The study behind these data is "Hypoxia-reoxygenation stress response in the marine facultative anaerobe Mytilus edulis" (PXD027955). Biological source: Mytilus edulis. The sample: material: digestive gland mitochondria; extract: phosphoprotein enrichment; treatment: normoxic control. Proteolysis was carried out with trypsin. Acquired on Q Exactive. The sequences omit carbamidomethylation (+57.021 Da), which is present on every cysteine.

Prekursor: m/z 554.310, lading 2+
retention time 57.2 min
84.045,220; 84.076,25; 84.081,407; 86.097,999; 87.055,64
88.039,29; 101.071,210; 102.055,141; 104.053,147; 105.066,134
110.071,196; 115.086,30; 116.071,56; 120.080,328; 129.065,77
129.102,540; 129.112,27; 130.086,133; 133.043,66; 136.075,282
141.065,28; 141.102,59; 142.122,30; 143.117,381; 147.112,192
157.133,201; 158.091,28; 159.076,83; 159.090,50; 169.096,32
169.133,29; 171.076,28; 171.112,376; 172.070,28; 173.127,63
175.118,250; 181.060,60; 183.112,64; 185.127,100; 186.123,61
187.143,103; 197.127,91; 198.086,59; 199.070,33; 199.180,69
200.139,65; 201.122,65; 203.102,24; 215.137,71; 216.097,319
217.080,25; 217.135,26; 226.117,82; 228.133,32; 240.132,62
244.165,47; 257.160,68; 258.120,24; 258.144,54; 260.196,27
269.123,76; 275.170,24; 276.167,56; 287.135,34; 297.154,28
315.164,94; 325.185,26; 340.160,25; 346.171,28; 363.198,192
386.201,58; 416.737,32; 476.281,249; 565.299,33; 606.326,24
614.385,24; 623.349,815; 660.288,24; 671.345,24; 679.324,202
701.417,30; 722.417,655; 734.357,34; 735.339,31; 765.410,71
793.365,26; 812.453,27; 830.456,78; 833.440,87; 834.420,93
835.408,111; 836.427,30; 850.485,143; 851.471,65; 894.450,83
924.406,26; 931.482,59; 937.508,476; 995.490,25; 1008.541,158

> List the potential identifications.
VASQVFLSTR (prob. 0.85); alternatively VASQVFISTR (prob. 0.10)
Leucine and isoleucine cannot be told apart here.

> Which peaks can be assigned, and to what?
y1+ (175.118), y2+ (276.167), y3+ (363.198), y4+ (476.281), y5+ (623.349), y6+ (722.417), y8+ (937.508), y9+ (1008.541), b2+ (171.112), b3+ (258.144), b4+ (386.201), y1-NH3+ (158.091), y3-NH3+ (346.171), y5-NH3+ (606.326), y7-H2O++ (416.737), b3-H2O+ (240.132), a2+ (143.117), internal-AS-H2O (141.065), internal-AS (159.076), internal-LS-CO (173.127), internal-LS-H2O (183.112), internal-SQ-H2O (198.086), internal-QV-CO (200.139), internal-LS (201.122), internal-SQ (216.097), internal-QV (228.133), internal-ASQ-H2O (269.123), internal-ASQ (287.135), internal-SQV-H2O (297.154), internal-SQV (315.164), immonium Q-NH3 (84.045), immonium L/I (86.097), immonium Q (101.071), immonium F (120.080), immonium R (129.112)